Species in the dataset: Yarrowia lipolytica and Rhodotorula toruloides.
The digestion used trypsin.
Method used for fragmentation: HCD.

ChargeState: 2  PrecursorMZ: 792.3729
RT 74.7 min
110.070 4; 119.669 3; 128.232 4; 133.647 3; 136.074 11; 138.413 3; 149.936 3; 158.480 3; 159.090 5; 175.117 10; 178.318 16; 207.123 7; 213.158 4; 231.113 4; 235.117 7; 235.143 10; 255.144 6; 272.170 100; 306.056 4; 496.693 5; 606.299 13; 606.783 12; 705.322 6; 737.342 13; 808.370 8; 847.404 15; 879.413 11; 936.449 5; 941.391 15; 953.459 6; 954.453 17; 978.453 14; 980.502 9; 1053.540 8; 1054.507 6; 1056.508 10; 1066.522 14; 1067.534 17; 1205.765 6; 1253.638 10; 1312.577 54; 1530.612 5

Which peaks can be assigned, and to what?
- y1, 175.12
- y2, 272.17
- y6, 705.32
- y8, 847.40
- y9, 978.45
- y11^2+, 606.78
- b5, 606.30
- b6, 737.34
- b7, 808.37
- b8, 879.41
- b9, 936.45
- b12, 1312.58
- y2-NH3, 255.14
- a2, 231.11
- internal PH-CO, 207.12
- internal PH, 235.12
- imm. H, 110.07

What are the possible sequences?
(pyro)-QFLPHMAAGFNDPR, probability 0.99

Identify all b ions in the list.
b5, b6, b7, b8, b9 and b12.

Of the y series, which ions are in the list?
y1, y2, y6, y8, y9 and y11.

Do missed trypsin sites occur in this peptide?
None were missed.

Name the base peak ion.
You are looking at y2 at m/z 272.170, which corresponds to the last 2 residues (PR), charge 1+.